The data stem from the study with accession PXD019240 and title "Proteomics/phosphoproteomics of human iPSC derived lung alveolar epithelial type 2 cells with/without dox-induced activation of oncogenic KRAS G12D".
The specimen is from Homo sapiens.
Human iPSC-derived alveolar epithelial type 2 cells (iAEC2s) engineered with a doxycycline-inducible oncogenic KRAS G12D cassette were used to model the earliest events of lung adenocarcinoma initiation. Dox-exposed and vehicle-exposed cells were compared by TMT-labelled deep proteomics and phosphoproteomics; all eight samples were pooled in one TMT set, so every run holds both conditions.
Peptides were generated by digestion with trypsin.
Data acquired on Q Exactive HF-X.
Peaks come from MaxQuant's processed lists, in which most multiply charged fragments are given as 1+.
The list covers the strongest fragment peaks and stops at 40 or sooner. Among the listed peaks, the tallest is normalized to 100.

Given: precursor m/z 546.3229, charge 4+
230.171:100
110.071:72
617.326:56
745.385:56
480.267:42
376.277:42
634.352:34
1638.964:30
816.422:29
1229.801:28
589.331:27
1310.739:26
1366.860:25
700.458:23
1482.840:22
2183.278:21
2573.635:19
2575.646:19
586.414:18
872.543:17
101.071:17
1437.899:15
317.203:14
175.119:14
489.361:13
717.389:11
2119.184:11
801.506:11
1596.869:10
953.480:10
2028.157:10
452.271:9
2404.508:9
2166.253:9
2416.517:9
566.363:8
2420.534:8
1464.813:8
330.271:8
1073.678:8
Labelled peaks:
230.171 cleaved tag
110.071 imm. H
617.326 b(3)
745.385 b(4)
480.267 b(2)
376.277 y(1)
816.422 b(5)
1229.801 y(8)
589.331 a(3)
1310.739 b(7)
1366.860 y(9)
700.458 y(5)
586.414 y(3)
872.543 y(7)
101.071 imm. Q
1437.899 y(10)
317.203 b(1)
489.361 y(2)
717.389 a(4)
801.506 y(6)
1596.869 b(11)
953.480 b(6)
452.271 a(2)
566.363 internal AHK[+229.1629]
1464.813 b(9)-H2O
Interpretation: [+229.1629]-SYHQAHK[+229.1629]ATGGPLK[+229.1629]
Confidence: 99%
Precursor mass error: -0.1 ppm | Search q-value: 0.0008 | Protein's organism: Homo sapiens | Precursor neutral mass: 2181.262 Da | Residues whose order the peaks leave open: none